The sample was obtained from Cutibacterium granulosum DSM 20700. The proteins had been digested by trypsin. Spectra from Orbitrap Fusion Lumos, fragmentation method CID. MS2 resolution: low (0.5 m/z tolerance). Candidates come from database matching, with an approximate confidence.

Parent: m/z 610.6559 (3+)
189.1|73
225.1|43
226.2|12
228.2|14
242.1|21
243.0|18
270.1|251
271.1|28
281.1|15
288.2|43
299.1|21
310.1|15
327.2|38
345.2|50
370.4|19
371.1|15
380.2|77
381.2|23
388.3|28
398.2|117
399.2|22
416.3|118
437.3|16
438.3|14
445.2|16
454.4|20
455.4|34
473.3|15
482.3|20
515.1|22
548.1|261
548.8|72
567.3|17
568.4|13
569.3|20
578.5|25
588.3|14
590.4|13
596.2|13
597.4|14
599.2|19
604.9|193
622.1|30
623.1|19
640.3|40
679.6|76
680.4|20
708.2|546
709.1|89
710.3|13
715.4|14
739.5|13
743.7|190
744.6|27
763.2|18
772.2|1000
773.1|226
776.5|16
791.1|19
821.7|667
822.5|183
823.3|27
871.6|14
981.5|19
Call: STVGAGDSSLAGFLLAHAR, 99%
PTMs: none
Chemical formula: C79H128N24O26
Calculated mass: 1828.9432 Da
Precursor error: +1.5 ppm
Share of listed intensity explained: 73%
Bond coverage: 7 of 18
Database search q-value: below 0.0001
Ions assigned:
578.5,y11^2+
622.1,y12^2+
679.6,y13^2+
708.2,y14^2+
743.7,y15^2+
772.2,y16^2+
515.1,y16^3+
821.7,y17^2+
548.1,y17^3+
189.1,b2
288.2,b3
345.2,b4
416.3,b5
270.1,b3-18
327.2,b4-18
398.2,b5-18
455.4,b6-18
604.9,prec-18^3+
399.2,b5-18 13C